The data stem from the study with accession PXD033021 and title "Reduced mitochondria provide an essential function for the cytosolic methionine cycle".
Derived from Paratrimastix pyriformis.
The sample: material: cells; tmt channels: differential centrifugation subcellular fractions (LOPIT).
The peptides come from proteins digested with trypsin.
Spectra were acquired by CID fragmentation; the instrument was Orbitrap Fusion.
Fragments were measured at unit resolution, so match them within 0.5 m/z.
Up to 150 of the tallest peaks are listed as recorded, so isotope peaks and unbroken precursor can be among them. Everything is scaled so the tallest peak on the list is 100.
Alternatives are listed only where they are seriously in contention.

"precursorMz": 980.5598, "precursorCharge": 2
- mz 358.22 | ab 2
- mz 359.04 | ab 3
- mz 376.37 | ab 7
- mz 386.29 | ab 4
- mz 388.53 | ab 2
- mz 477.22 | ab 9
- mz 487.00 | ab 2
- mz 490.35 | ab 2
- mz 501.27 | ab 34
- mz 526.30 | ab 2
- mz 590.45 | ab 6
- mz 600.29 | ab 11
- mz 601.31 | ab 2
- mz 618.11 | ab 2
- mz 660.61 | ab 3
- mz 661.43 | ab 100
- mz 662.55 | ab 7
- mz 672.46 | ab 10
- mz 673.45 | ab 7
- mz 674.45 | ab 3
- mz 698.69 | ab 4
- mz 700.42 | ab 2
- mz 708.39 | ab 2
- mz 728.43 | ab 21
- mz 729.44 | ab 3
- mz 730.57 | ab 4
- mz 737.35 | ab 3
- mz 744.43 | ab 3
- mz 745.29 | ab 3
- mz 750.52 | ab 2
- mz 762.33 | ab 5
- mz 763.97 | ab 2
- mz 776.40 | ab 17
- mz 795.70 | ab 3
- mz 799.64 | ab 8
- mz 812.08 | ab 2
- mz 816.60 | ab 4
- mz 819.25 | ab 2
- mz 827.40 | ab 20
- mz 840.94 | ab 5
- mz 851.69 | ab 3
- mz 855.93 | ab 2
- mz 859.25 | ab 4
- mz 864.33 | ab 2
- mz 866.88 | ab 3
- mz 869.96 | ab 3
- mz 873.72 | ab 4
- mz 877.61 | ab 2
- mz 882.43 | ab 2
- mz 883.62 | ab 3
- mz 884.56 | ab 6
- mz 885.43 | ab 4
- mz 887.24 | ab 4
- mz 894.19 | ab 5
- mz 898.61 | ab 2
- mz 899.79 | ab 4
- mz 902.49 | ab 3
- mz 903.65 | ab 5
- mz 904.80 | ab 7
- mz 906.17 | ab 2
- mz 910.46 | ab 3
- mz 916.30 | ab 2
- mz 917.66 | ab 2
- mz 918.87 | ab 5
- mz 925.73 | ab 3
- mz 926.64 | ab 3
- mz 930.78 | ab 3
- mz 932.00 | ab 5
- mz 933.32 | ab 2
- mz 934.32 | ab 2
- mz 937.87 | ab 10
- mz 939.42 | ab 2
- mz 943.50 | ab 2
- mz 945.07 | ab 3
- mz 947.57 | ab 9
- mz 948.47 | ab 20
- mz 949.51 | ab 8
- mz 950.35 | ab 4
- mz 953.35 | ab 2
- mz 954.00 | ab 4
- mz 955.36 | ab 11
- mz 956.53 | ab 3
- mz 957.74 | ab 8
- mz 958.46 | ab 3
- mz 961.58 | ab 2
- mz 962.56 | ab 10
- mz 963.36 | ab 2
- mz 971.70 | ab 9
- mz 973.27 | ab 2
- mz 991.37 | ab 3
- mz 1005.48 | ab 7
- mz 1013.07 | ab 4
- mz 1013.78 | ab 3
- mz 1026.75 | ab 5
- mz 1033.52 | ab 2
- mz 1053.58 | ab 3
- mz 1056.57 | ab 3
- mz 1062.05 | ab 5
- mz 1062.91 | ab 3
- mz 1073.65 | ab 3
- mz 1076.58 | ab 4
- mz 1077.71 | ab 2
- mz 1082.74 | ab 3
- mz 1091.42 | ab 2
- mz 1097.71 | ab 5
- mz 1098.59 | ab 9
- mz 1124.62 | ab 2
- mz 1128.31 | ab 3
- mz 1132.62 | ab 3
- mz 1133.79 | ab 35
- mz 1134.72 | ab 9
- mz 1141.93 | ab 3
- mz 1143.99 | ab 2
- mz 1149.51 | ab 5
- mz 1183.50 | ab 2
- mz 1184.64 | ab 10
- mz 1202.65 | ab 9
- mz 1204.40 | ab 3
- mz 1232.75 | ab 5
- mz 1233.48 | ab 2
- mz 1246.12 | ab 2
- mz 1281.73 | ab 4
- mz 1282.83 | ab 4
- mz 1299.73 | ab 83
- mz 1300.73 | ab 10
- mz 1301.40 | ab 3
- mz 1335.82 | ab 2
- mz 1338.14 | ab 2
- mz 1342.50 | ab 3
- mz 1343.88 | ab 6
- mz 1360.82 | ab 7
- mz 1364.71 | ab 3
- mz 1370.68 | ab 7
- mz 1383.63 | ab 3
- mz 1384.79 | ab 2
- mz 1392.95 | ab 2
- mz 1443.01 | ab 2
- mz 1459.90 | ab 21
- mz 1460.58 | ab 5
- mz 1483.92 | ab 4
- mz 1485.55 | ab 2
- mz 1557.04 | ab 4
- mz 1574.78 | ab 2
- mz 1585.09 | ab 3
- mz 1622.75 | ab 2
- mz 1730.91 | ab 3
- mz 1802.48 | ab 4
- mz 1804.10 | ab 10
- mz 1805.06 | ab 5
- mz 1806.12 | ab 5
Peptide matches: {"[TMT6plex]-GVDVQVGATQN[Deamidated]ALTK[TMT6plex]": "near certain, 99%"}
Modifications: a TMT 6/10/11-plex tag on the N-terminus, deamidation on N11 and a TMT 6/10/11-plex tag on K15
Matched intensity: 54%
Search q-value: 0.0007
Observed mass: 1959.105 Da
Order not shown by the fragments: G1-V2
Assigned peaks: y1+ 376.37; b2+ 386.29; y2+ 477.22; b3+ 501.27; y3+ 590.45; b4+ 600.29; b4+ M+1 601.31; y4+ 661.43; y4+ M+1 662.55; a5+ 700.42; b5+ 728.43; b5+ M+1 729.44; y5+ 776.40; a6+ 799.64; b6+ 827.40; b7+ 884.56; b7+ M+1 885.43; b8+ 955.36; b8+ M+1 956.53; precursor-H2O++ 971.70; y7+ 1005.48; b9+ 1056.57; y8+ 1076.58; y8+ M+1 1077.71; y9+ 1133.79; y9+ M+1 1134.72; b10+ 1184.64; y10+ 1232.75; b11-H2O+ 1281.73; b11-H2O+ M+1 1282.83; b11+ 1299.73; b11+ M+1 1300.73; y11+ 1360.82; b12+ 1370.68; y12+ 1459.90; b13+ 1483.92